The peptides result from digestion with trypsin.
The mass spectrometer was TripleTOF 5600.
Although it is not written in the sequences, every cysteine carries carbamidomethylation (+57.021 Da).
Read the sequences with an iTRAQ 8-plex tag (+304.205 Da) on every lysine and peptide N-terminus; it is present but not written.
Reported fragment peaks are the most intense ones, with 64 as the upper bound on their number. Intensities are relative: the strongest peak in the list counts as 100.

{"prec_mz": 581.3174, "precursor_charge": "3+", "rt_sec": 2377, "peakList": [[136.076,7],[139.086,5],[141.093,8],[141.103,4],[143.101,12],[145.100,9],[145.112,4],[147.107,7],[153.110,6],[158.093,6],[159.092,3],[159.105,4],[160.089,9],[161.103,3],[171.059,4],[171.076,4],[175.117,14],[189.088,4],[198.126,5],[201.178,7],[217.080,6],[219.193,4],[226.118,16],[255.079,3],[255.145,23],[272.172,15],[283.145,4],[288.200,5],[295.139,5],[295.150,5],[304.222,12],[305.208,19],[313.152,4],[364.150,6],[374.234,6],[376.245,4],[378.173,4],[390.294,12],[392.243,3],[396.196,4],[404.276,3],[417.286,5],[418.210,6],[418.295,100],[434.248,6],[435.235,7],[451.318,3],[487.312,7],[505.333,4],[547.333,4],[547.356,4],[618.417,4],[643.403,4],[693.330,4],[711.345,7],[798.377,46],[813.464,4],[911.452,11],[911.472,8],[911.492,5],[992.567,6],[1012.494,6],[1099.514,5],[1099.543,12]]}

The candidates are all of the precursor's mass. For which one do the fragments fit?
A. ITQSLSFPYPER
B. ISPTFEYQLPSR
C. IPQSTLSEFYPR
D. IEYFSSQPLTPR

Option C.

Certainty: 99%
Explained peaks:
y1 175.117
y2 272.172
y3 435.235
y5 711.345
y6 798.377
y7 911.452
y8 1012.494
y9 1099.543
b1 418.295
b3 643.403
y1-NH3 158.093
y2-NH3 255.145
y3-NH3 418.210
y4-NH3(2+) 283.145
y5-H2O 693.330
b5-H2O 813.464
internal ST-H2O 171.076
internal ST 189.088
internal SE 217.080
internal PQ 226.118
internal PQS-H2O 295.139
internal PQS 313.152
internal SEF 364.150
immonium Y 136.076